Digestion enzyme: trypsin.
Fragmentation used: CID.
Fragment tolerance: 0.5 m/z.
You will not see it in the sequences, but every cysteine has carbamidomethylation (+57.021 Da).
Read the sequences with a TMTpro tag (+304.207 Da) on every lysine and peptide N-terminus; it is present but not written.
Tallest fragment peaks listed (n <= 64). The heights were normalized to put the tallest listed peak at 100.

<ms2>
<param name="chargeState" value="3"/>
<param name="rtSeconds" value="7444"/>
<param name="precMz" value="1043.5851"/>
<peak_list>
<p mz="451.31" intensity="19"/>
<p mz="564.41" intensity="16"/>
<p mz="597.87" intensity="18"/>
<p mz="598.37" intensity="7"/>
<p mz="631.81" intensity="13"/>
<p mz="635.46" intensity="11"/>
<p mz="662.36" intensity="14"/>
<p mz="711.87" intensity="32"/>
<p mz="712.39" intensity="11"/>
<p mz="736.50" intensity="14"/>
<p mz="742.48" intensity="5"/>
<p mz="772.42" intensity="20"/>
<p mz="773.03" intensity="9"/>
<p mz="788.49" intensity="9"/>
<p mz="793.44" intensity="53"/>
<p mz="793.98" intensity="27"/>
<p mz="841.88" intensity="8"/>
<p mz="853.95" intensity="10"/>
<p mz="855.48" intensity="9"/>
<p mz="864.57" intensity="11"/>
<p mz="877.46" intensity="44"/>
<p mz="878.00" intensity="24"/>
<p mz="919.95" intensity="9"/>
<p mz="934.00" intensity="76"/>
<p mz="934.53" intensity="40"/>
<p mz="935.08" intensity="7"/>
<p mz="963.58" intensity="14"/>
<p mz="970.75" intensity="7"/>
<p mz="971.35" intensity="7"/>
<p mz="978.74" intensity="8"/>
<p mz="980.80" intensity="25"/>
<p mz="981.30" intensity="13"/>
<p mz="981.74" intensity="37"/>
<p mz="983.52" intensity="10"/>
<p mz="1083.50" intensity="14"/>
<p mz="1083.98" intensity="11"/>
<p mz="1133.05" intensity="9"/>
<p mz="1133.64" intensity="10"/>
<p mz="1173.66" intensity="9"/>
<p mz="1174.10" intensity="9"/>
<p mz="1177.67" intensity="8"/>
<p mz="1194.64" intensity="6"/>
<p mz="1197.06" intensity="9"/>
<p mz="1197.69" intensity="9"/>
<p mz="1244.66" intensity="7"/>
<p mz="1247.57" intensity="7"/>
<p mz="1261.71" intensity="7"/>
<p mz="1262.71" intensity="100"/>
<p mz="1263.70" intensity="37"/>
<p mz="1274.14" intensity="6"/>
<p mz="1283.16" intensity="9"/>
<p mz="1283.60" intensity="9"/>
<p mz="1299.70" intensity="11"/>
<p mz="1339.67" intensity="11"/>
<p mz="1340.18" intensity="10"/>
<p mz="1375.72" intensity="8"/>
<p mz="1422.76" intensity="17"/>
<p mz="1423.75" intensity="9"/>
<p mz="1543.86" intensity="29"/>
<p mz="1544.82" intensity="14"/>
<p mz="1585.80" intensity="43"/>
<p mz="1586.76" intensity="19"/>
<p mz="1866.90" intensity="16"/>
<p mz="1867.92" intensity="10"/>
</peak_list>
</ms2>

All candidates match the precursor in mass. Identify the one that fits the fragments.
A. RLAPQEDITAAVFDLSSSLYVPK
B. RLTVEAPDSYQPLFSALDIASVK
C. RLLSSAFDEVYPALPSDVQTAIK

RLLSSAFDEVYPALPSDVQTAIK, choice C. b and y ions matched to peaks: 3 for A, 4 for B and 30 for C.

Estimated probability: 99%
Annotated peaks: 451.31 = y1; 564.41 = y2; 597.87 = b8++; 631.81 = y9++; 635.46 = y3; 662.36 = b9++; 711.87 = b10++; 736.50 = y4; 772.42 = y12++; 793.44 = b11++; 841.88 = b12++; 853.95 = y13++; 864.57 = y5; 877.46 = b13++; 934.00 = b14++; 963.58 = y6; 1083.50 = b17++; 1133.05 = b18++; 1177.67 = b8-NH3; 1194.64 = b8; 1197.06 = b19++; 1244.66 = y9-H2O; 1247.57 = b20++; 1262.71 = y9; 1263.70 = y9 isotope; 1274.14 = b21-H2O++; 1283.16 = b21++; 1339.67 = b22++; 1375.72 = y10; 1422.76 = b10; 1423.75 = b10 isotope; 1543.86 = y12; 1544.82 = y12 isotope; 1585.80 = b11; 1586.76 = b11 isotope; 1866.90 = b14; 1867.92 = b14 isotope